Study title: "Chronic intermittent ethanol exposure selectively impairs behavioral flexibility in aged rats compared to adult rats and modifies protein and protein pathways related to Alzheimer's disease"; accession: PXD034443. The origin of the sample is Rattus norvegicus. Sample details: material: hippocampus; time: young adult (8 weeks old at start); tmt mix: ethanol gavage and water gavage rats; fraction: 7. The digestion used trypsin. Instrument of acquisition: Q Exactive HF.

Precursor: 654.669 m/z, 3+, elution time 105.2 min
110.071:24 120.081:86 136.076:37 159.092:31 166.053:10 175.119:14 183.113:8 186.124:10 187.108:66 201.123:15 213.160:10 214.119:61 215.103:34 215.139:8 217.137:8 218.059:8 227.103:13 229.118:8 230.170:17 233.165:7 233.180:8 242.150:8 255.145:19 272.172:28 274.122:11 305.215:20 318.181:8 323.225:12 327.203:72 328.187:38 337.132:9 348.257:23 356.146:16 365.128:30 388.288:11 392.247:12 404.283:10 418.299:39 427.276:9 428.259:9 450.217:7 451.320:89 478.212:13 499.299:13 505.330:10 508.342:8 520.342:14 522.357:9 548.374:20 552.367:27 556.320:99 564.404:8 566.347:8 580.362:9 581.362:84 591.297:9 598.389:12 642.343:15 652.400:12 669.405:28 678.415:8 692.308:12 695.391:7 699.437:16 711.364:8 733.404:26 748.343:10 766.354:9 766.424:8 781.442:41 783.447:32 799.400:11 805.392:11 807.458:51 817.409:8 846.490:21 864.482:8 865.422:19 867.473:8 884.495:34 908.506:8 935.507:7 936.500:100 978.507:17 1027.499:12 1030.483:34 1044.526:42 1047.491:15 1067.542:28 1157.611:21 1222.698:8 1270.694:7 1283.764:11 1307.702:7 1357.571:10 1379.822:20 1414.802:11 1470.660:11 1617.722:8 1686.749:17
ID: DVLC[Carbamidomethyl]GFLLC[Carbamidomethyl]TNIGNIPR (99%)
Modified residues: carbamidomethylation on C4 and carbamidomethylation on C9 | Chemical formula: C85H140N24O25S2 | Bond coverage: 12 of 16 | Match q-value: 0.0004 | Order taken from the database: D1-V2, C4-F6, N14-I15
Interpreted peaks:
175.119: y1
272.172: y2
499.299: y4
556.320: y5
669.405: y6
783.447: y7
884.495: y8
1044.526: y9
1157.611: y10
1270.694: y11
215.103: b2
328.187: b3
692.308: b6
805.392: b7
255.145: y2-NH3
766.424: y7-NH3
867.473: y8-NH3
1027.499: y9-NH3
187.108: a2
318.181: internal GFL
365.128: internal C[Carbamidomethyl]GF
478.212: internal LC[Carbamidomethyl]GF
120.081: F immonium